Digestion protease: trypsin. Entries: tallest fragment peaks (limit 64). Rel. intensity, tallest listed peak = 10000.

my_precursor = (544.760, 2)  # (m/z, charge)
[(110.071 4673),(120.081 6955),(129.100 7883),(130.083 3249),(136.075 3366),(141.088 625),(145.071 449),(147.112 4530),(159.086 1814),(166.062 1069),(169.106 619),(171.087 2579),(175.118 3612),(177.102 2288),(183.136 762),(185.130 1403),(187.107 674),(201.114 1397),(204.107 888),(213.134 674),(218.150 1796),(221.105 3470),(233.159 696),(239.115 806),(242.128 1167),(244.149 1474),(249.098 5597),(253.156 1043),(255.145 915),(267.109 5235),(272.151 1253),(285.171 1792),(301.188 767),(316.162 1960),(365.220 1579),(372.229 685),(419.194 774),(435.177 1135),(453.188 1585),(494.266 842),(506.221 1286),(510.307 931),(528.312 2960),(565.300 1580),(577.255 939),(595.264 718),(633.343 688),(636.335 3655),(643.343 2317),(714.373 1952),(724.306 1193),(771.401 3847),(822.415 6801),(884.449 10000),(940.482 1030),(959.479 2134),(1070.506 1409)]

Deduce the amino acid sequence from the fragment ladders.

The neutral mass of the precursor (m/z 544.760, 2+) is 1087.505 Da.

y ions in order from the C-terminus, measured from water plus a proton (19.018):
y1 147.112: +128.094 = K
y2 218.150: +71.038 = A
y3 365.220: +147.070 = F
y4 494.266: +129.046 = E
y5 565.300: +71.034 = A
y6 636.335: +71.035 = A
y7 822.415: +186.080 = W
y8 959.479: +137.064 = H
The gap from the last y ion to the whole peptide (MH+) is 129.03, which corresponds to E

b ladder from the N-terminus, baseline proton = 1.007:
b2 267.109: +266.102 = a mass that would fit E + H
b3 453.188: +186.079 = W
b5 595.264: +142.076 = maybe A + A
b6 724.306: +129.042 = E
MH+ - H2O - last b ion: 346.20 = residues left unassigned

Match: EHWAAEFAK, calculated mass 1087.509 Da.

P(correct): 99%
Fragment ions: 110.07 [immonium H]; 120.08 [immonium F]; 147.11 [y1]; 218.15 [y2]; 239.12 [a2]; 249.10 [b2-H2O]; 267.11 [b2]; 365.22 [y3]; 419.19 [internal AAEF]; 435.18 [b3-H2O]; 453.19 [b3]; 494.27 [y4]; 506.22 [b4-H2O]; 565.30 [y5]; 577.26 [b5-H2O]; 595.26 [b5]; 636.34 [y6]; 724.31 [b6]; 822.42 [y7]; 959.48 [y8]